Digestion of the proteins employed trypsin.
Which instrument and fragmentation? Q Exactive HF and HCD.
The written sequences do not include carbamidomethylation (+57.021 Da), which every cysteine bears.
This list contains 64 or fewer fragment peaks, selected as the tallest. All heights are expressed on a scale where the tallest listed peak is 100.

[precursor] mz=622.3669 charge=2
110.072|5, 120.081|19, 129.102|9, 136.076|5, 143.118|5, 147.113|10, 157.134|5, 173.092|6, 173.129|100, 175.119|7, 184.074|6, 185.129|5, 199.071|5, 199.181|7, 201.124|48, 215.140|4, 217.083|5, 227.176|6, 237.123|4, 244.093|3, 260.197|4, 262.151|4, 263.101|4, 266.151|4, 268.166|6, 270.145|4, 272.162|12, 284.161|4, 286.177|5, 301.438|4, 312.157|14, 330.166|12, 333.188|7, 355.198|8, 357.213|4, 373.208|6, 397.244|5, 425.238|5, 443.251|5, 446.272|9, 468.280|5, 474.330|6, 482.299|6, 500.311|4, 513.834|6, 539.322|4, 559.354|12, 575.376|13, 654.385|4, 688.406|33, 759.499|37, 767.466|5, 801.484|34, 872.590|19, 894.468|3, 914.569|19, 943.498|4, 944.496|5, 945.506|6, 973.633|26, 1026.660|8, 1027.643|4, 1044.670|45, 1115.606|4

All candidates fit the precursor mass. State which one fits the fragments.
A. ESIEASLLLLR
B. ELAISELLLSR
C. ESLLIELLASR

Best fit: C
Ion types: b and y; matched: 5 for A, 2 for B and 12 for C.

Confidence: high, 99%
Fragment ions: 175.12: y(1), 199.07: b(2)-18, 217.08: b(2), 262.15: y(2), 312.16: b(3)-18, 330.17: b(3), 333.19: y(3), 425.24: b(4)-18, 443.25: b(4), 446.27: y(4), 559.35: y(5), 688.41: y(6), 801.48: y(7), 914.57: y(8), 1027.64: y(9)
Probable second peptide in the scan: SIATLAITTLLK [z=2] - 147.11: y(1), 201.12: b(2), 260.20: y(2), 272.16: b(3), 373.21: b(4), 474.33: y(4), 575.38: y(5), 759.50: y(7), 973.63: y(9), 1044.67: y(10)